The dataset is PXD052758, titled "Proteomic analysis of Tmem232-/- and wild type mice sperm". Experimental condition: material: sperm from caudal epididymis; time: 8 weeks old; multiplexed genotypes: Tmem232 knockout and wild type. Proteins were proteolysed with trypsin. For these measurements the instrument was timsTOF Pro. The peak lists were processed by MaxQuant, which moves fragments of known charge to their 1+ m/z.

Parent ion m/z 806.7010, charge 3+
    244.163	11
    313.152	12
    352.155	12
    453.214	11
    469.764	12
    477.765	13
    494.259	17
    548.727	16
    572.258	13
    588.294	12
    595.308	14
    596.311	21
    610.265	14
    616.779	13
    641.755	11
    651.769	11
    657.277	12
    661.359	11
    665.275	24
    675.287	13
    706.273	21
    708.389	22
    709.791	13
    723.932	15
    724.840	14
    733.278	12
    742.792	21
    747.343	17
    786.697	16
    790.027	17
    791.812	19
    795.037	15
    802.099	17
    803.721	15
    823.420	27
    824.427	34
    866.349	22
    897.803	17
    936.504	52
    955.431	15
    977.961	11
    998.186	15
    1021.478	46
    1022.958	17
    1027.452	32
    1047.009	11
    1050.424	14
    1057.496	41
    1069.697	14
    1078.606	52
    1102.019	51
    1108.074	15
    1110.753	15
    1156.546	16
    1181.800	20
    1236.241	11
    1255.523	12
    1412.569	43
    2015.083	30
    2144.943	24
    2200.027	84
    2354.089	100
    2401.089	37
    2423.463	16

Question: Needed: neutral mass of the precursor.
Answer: 2417.081 Da [(m/z − 1.00728) × 3].

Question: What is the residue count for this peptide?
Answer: Residues: 22.

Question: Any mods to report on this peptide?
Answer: Yes, the peptide has oxidation on M1.

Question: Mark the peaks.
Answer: 494.259 is y4; 595.308 is y5 +T; 708.389 is y6 +L; 823.420 is y7 +D; 936.504 is y8 +L; 977.961 is y17++; 1021.478 is y18++ +S; 2200.027 is y20 +SA; 641.755 is b12++; 706.273 is b13++ +E; 1027.452 is b19++; 313.152 is b4-CH4SO; 733.278 is b14-NH3++

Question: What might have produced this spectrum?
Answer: M[Oxidation]ASASQGHFDAYEALDLTEFAK
Confidence in the match: very strong, 99%

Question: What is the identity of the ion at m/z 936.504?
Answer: The ion observed at m/z 936.504 is y8. It represents the last 8 residues (LDLTEFAK), charge 1+.

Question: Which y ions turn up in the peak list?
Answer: y4, y5, y6, y7, y8, y17, y18 and y20.